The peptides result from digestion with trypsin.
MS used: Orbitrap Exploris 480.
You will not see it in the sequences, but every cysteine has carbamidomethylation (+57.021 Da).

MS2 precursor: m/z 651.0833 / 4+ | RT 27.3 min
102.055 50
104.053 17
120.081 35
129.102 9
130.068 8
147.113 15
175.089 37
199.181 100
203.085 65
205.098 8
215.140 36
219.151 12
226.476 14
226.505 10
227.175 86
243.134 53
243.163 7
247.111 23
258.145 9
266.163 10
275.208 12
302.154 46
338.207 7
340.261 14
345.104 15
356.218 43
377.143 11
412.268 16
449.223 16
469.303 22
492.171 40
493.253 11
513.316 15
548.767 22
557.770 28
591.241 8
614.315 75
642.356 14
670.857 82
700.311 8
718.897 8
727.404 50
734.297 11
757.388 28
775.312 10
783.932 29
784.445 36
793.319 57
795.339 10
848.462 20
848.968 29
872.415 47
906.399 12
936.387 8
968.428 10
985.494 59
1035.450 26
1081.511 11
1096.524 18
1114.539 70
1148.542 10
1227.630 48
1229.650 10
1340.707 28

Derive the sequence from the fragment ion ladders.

With a charge of 4+, the precursor at m/z 651.0833 amounts to 2600.304 Da as a neutral molecule.

Reading from the C-terminal end, the y series starts at water plus a proton (19.018):
y1 147.113: +128.095 = K
y2 275.208: +128.095 = K
y3 412.268: +137.060 = H
y4 513.316: +101.048 = T
y5 642.356: +129.040 = E
y6 757.388: +115.032 = D
y7 872.415: +115.027 = D
y8 985.494: +113.079 = L/I
y9 1114.539: +129.045 = E
y10 1227.630: +113.091 = L/I
y11 1340.707: +113.077 = L/I
Last y ion to MH+: 1260.60 = a gap (residues unknown)

b-ion ladder, read starting at the N-terminus, from a single proton (1.007):
b2 203.085: +202.078 = a gap, perhaps A + M, or D + S, or T + T
b3 302.154: +99.069 = V
b4 449.223: +147.069 = F
b ion 793.319: +344.096 = a gap (residues unknown)
b ion 906.399: +113.080 = L/I
b ion 1035.450: +129.051 = E
b ion 1148.542: +113.092 = L/I

Across the two ladders, b 1148.542 to the complement of y 1340.707: 113.07 = L/I

Result: [gap 202.078]VF[gap 344.096]LELLLLELDDETHKK, incomplete where a mass is shown. L = Leu or Ile.

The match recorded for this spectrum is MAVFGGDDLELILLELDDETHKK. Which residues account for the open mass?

MA weighs 202.078, for the gap of 202.078.
GGDD weighs 344.097, for the gap of 344.096.
Its calculated mass is 2600.304 Da, and the precursor gives 2600.304.

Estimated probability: 0.99
What each peak is: 102.06 (imm. E); 104.05 (imm. M); 120.08 (imm. F); 129.10 (y1-H2O); 147.11 (y1); 175.09 (a2); 199.18 (internal LI-CO); 203.09 (b2); 205.10 (internal FG); 215.14 (internal LE-CO); 227.18 (internal LI); 243.13 (internal LE); 266.16 (internal HK); 275.21 (y2); 302.15 (b3); 338.21 (internal LEL-H2O); 340.26 (internal LIL); 345.10 (internal GGDD); 356.22 (internal LEL); 377.14 (internal FGGD); 412.27 (y3); 449.22 (b4); 469.30 (internal LELI); 493.25 (y8²⁺); 513.32 (y4); 548.77 (y9-H2O²⁺); 557.77 (y9²⁺); 614.32 (y10²⁺); 642.36 (y5); 670.86 (y11²⁺); 727.40 (y12²⁺); 757.39 (y6); 775.31 (b8-H2O); 793.32 (b8); 848.46 (y14²⁺); 848.97 (y14²⁺ isotope); 872.42 (y7); 906.40 (b9); 985.49 (y8); 1035.45 (b10); 1096.52 (y9-H2O); 1114.54 (y9); 1148.54 (b11); 1227.63 (y10); 1340.71 (y11)